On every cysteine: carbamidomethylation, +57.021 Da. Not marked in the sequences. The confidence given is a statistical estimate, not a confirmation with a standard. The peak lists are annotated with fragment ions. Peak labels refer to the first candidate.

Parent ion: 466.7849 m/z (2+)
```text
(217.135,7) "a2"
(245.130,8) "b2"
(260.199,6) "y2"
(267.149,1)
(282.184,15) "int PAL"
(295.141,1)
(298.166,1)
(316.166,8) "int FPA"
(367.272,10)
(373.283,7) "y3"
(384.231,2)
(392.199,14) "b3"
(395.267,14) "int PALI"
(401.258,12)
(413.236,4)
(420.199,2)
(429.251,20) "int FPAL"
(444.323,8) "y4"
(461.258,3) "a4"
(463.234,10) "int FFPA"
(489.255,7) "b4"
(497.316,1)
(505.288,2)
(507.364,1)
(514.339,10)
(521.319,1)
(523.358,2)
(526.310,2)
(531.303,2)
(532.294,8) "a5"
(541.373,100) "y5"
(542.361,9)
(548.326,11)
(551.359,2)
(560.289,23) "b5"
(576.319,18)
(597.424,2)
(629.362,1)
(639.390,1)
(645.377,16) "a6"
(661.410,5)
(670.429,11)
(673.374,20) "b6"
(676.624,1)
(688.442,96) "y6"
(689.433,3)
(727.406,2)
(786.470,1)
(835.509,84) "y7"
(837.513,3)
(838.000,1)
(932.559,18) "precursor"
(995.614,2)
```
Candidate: PFFPALIK (confidence 99%)
Formula: C49H73N9O9; Calculated mass: 931.5531 Da; Precursor mass error: +2.3 ppm; Bonds covered: 6 of 7; From protein: Nucleoside diphosphate kinase (AM587_10009963, W2IY18); Position in protein: 58-65

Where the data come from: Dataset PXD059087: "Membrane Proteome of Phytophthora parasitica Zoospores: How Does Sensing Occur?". The analysed material came from Phytophthora nicotianae. Flagella and cell bodies separated, membrane proteins enriched (Mem-PER kit), SDS-PAGE gel bands trypsin-digested, C18 desalted; nanoElute C18 Aurora column, timsTOF Pro, positive DDA-PASEF, PEAKS label-free quantification. Recorded for this sample: material: zoospore flagella membrane fraction; time: zoospore stage; medium: V8 liquid medium, then 2% water agar for 7 days, zoospores released in water; extract: membrane-enriched (Mem-PER), SDS-PAGE gel band in-gel tryptic digest. Cleavage enzyme: trypsin. Run on timsTOF Pro.